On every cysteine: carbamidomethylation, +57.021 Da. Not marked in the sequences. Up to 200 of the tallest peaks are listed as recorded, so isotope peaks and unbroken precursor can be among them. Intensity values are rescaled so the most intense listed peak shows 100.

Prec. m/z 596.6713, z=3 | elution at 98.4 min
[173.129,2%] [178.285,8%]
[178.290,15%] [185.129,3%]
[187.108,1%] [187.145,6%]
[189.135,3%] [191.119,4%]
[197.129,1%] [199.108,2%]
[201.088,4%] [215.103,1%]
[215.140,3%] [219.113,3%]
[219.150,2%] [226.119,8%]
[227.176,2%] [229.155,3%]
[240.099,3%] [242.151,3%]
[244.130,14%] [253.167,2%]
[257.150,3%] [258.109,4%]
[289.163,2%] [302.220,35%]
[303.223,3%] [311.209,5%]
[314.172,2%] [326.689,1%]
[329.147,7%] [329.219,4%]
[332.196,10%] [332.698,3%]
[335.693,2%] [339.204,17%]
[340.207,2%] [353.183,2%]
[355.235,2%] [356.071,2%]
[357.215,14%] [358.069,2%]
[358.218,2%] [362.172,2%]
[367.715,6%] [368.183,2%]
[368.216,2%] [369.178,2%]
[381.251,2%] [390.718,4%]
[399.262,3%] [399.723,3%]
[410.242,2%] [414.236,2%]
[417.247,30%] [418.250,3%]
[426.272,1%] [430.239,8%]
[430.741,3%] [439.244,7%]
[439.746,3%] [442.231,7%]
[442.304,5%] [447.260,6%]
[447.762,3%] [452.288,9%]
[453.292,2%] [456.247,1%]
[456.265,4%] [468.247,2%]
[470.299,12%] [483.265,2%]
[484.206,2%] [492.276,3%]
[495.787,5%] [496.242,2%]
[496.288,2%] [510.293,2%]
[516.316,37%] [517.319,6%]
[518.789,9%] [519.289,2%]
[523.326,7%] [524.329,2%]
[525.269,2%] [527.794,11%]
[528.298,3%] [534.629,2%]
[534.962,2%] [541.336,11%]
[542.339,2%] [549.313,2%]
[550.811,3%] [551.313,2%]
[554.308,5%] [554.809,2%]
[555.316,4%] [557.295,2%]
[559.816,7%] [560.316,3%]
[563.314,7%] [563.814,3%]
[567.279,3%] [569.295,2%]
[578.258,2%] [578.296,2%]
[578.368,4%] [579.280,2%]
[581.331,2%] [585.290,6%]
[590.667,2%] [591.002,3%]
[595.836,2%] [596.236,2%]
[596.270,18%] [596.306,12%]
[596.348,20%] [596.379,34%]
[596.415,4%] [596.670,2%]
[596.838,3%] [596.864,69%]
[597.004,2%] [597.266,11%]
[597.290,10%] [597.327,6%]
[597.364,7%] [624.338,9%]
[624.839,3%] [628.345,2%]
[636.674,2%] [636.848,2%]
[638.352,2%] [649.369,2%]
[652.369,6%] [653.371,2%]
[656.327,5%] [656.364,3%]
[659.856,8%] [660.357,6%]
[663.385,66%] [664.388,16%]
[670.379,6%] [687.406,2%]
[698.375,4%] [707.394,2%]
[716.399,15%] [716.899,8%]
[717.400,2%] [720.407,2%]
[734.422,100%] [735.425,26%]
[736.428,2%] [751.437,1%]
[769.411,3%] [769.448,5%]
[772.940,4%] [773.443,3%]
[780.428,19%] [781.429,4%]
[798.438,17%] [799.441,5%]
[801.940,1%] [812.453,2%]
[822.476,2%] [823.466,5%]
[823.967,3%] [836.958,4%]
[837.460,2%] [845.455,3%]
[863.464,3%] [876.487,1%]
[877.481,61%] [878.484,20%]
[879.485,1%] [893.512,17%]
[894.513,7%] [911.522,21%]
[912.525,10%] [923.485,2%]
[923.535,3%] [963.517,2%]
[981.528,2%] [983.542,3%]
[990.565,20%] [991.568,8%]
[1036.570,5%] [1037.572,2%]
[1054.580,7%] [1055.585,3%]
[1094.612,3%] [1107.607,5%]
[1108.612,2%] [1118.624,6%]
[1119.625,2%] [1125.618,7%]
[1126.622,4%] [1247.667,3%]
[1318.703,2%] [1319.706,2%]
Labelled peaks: [(189.14, "y1 +R(me)"), (302.22, "y2 +L"), (417.25, "y3 +D"), (516.32, "y4 +V"), (663.39, "y5 +F"), (332.20, "y5^2"), (734.42, "y6 +A"), (367.72, "y6^2"), (877.48, "y7 +E(me)"), (439.24, "y7^2"), (990.57, "y8 +L"), (495.79, "y8^2"), (1118.62, "y9 +Q"), (559.82, "y9^2"), (1247.67, "y10 +E"), (624.34, "y10^2"), (1318.70, "y11 +A"), (659.86, "y11^2"), (716.40, "y12^2 +L"), (772.94, "y13^2 +I"), (823.47, "y14^2 +T"), (549.31, "y14^3"), (244.13, "b3 +AAT"), (357.22, "b4 +I"), (470.30, "b5 +L"), (541.34, "b6 +A"), (670.38, "b7 +E"), (798.44, "b8 +Q"), (911.52, "b9 +L"), (1054.58, "b10 +E(me)"), (1125.62, "b11 +A"), (430.24, "y7-18^2"), (550.81, "y9-18^2"), (707.39, "y12-18^2"), (226.12, "b3-18"), (339.20, "b4-18"), (452.29, "b5-18"), (523.33, "b6-18"), (652.37, "b7-18"), (780.43, "b8-18"), (893.51, "b9-18"), (1036.57, "b10-18"), (1107.61, "b11-18"), (329.22, "a4"), (442.30, "a5"), (590.67, "precursor-18^3"), (596.67, "precursor^3"), (185.13, "internal-LA"), (187.11, "internal-E(me)A-28"), (187.15, "internal-TI-28"), (191.12, "internal-AF-28"), (197.13, "internal-TI-18"), (201.09, "internal-AE"), (215.10, "internal-E(me)A"), (215.14, "internal-TI"), (219.11, "internal-AF"), (227.18, "internal-IL"), (229.16, "internal-LE(me)-28"), (240.10, "internal-EQ-18"), (242.15, "internal-QL"), (257.15, "internal-LE(me)"), (258.11, "internal-EQ"), (314.17, "internal-LAE"), (329.15, "internal-AEQ"), (362.17, "internal-E(me)AF"), (399.26, "internal-ATIL"), (442.23, "internal-LAEQ"), (456.25, "internal-QLE(me)A"), (303.22, "y2 13C"), (332.70, "y5^2 13C"), (340.21, "b4-18 13C"), (358.22, "b4 13C"), (368.22, "y6^2 13C"), (418.25, "y3 13C"), (430.74, "y7-18^2 13C"), (439.75, "y7^2 13C"), (453.29, "b5-18 13C"), (496.29, "y8^2 13C"), (517.32, "y4 13C"), (524.33, "b6-18 13C"), (542.34, "b6 13C"), (551.31, "y9-18^2 13C"), (560.32, "y9^2 13C"), (591.00, "precursor-18^3 13C"), (597.00, "precursor^3 13C"), (624.84, "y10^2 13C"), (653.37, "b7-18 13C"), (660.36, "y11^2 13C"), (664.39, "y5 13C"), (716.90, "y12^2 13C"), (717.40, "y12^2 13C2"), (735.43, "y6 13C"), (736.43, "y6 13C2"), (773.44, "y13^2 13C"), (781.43, "b8-18 13C"), (799.44, "b8 13C"), (823.97, "y14^2 13C"), (878.48, "y7 13C"), (879.49, "y7 13C2"), (894.51, "b9-18 13C"), (912.53, "b9 13C"), (991.57, "y8 13C"), (1037.57, "b10-18 13C"), (1055.59, "b10 13C"), (1108.61, "b11-18 13C"), (1119.63, "y9 13C"), (1126.62, "b11 13C"), (1319.71, "y11 13C")]
Assignment: AATILAEQLE(me)AFVDLR(me), probability 85% or another sequence or form, probability 15%
Mods: methylation on E10 and methylation on R16; Bonds covered: 14 of 15; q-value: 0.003; Protein: DNA-directed RNA polymerase subunit alpha (rpoA, P0A7Z6); Location: 220-235; Organism: Escherichia coli; Precursor neutral mass: 1786.992 Da

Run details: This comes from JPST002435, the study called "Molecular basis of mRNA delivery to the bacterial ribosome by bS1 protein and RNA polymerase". Source organism: Escherichia coli. Conditions of this sample: fraction: peptide SEC fraction 7. enzyme=trypsin. The instrument was Orbitrap Fusion Lumos, and the fragmentation method was HCD.